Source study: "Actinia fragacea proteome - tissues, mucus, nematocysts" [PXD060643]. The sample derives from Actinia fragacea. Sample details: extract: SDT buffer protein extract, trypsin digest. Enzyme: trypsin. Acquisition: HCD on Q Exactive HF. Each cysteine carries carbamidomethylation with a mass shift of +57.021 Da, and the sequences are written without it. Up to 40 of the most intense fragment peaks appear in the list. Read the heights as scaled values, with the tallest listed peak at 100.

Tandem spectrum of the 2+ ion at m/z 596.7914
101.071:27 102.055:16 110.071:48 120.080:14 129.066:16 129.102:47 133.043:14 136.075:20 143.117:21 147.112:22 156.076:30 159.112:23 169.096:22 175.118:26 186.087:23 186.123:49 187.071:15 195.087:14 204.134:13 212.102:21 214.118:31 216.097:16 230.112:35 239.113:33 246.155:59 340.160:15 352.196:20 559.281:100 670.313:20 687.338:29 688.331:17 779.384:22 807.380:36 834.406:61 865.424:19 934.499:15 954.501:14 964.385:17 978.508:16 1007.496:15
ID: ANSLSNLDSSGK (prob. 90%)
PTMs: none
Chemical formula: C47H81N15O21
Matched intensity: 19%
Bonds covered: 4 of 11
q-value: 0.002
Ions assigned: 129.102 [y1-H2O], 147.112 [y1], 186.087 [b2], 186.123 [y2-H2O], 204.134 [y2], 807.380 [y8], 1007.496 [y10]